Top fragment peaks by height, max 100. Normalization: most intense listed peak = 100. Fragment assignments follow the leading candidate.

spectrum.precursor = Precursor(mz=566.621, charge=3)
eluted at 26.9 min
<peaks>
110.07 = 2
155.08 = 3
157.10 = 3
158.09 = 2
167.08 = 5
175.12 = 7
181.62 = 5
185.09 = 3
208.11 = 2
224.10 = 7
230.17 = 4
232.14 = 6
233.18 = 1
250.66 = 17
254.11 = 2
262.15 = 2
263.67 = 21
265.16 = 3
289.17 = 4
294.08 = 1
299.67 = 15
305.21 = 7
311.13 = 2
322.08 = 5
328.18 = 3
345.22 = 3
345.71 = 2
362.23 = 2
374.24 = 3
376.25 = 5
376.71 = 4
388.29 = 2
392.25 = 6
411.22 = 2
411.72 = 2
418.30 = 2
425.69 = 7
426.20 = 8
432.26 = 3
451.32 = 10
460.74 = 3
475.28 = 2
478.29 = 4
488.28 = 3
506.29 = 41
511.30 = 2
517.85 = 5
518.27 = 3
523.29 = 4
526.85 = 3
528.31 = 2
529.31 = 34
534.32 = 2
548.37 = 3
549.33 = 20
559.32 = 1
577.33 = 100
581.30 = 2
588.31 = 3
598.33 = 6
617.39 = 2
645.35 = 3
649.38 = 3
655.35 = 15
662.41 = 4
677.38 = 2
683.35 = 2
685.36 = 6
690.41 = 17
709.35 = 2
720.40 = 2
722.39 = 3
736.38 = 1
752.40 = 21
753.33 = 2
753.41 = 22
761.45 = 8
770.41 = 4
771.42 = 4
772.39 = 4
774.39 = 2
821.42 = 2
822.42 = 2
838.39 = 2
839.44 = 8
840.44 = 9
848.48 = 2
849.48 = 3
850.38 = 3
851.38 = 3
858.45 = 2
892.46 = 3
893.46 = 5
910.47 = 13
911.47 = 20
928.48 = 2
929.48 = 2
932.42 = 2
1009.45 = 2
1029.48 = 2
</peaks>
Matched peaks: 175.12 (y1 +R), 232.14 (y2 +G), 345.22 (y3 +L), 432.26 (y4 +S), 529.31 (y5 +P), 265.16 (y5++), 753.33 (y7 +GS(+79.97)), 850.38 (y8 +P), 425.69 (y8++), 392.25 (b1 +(+304.21)-S), 506.29 (b2 +N), 577.33 (b3 +A), 690.41 (b4 +I), 761.45 (b5 +A), 848.48 (b6 +S), 158.09 (y1-NH3), 511.30 (y5-H2O), 598.33 (y6-H3PO4), 299.67 (y6-H3PO4++), 655.35 (y7-H3PO4), 328.18 (y7-H3PO4++), 752.40 (y8-H3PO4), 376.71 (y8-H3PO4++), 839.44 (y9-H3PO4), 910.47 (y10-H3PO4), 488.28 (b2-H2O), 559.32 (b3-H2O), 478.29 (a2), 549.33 (a3), 662.41 (a4), 155.08 (internal PG), 157.10 (internal SP-CO), 167.08 (internal SP-H2O), 185.09 (internal SP), 322.08 (internal PGS(+79.97)), 305.21 (whole tag), 426.20 (y8++ M+1)
Candidate: (+304.21)-SNAIASPGS(+79.97)PSLGR (99%)
Monoisotopic mass: 1696.8470 Da
Taxon: Homo sapiens
Precursor neutral mass: 1696.841 Da
Termini: one end was not made by the enzyme

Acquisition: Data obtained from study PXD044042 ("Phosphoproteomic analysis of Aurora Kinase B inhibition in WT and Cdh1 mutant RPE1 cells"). Sample: Homo sapiens. Sample conditions: strain: RPE1; material: cells; tmt mix: wild type and Cdh1 mutant, barasertib and untreated. The enzyme used for digestion was trypsin. MS2 spectra: HCD, acquired on Orbitrap Eclipse.